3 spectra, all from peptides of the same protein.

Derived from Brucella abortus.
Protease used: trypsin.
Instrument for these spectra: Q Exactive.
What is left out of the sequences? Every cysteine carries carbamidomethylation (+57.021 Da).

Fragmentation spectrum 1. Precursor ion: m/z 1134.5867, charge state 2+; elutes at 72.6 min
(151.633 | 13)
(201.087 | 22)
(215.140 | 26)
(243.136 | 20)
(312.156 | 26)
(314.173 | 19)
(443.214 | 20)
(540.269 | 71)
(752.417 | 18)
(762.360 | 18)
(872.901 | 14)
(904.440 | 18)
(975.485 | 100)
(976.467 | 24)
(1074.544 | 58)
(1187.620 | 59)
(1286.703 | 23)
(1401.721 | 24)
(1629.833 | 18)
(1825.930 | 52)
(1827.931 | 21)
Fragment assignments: 975.485 y9 | 540.269 b5 | 1187.620 y11 | 1074.544 y10 | 1825.930 y17 | 215.140 a2 | 312.156 int(PVD) | 1401.721 y13 | 1286.703 y12 | 201.087 int(AE) | 243.136 b2 | 443.214 b4 | 314.173 b3 | 762.360 y6 | 1629.833 y15 | 904.440 y8
Possible peptides: {"ELAEPVDLDVLVAAAQTEEQK": "firm"}

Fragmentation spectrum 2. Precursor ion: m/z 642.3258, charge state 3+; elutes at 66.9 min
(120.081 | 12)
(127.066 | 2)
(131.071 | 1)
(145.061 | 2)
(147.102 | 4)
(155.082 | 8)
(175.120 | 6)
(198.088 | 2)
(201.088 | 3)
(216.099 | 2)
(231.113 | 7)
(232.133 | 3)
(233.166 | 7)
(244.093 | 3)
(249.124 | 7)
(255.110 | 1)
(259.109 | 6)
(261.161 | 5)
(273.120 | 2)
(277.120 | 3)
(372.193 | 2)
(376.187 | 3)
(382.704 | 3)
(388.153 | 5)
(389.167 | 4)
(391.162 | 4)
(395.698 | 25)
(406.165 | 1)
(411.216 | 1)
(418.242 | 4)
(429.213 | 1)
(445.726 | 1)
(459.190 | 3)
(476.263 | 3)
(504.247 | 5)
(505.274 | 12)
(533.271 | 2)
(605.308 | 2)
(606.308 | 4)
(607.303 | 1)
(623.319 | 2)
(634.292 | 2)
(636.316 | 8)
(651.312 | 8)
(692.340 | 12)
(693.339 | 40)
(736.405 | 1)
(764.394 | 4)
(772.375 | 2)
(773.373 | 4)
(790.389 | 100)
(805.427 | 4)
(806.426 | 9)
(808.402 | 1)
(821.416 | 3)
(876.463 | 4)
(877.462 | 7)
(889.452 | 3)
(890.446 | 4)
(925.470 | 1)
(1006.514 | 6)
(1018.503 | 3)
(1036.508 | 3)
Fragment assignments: 790.389 y8 | 693.339 y7 | 395.698 y8 2+ | 120.081 Imm-F | 505.274 y5 | 636.316 y6 | 651.312 b5 | 155.082 int(PG) | 233.166 a2 | 175.120 y1 | 504.247 b4 | 261.161 b2 | 764.394 b6 | 890.446 b8-H2O | 418.242 y4 | 391.162 int(DQF) | 889.452 y9 | 376.187 b3 | 1018.503 b9-H2O | 244.093 int(DQ) | 821.416 b7 | 1036.508 b9 | 273.120 int(GSQ) | 216.099 int(SQ) | 634.292 b5-NH3 | 198.088 int(SQ-H2O) | 772.375 y8-H2O | 623.319 a5 | 145.061 int(GS) | 255.110 int(GSQ-H2O) | 736.405 a6
Possible peptides: {"FLDQFLGSQVPGMSGSVR": "firm"}
Likely interfering peptide: EFEALSELMGR (2+, m/z 641.31): 277.120 b2 | 476.263 y4 | 605.308 y5 | 692.340 y6 | 805.427 y7 | 876.463 y8

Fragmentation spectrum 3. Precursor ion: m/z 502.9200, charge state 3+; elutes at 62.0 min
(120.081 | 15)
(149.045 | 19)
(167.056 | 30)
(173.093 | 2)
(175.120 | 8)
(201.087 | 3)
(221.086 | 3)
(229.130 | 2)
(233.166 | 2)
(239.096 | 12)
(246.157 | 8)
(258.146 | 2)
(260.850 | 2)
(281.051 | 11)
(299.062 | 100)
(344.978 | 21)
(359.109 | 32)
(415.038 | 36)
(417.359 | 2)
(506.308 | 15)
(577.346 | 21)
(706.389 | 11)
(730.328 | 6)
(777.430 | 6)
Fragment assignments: 577.346 y5 | 120.081 Imm-F | 506.308 y4 | 706.389 y6 | 175.120 y1 | 246.157 y2 | 777.430 y7 | 730.328 b7 | 229.130 y2-NH3 | 258.146 b3
Possible peptides: {"ISGLDDEAEAFLAR": "firm"}

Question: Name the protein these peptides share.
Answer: Tellurite resistance TerB family protein (BruAb1_0886, Q57DN3).

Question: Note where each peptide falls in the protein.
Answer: FLDQFLGSQVPGMSGSVR (7-24), ISGLDDEAEAFLAR (153-166), ELAEPVDLDVLVAAAQTEEQK (167-187).

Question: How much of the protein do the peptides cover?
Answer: Sequence coverage: 53/235 residues, 23%.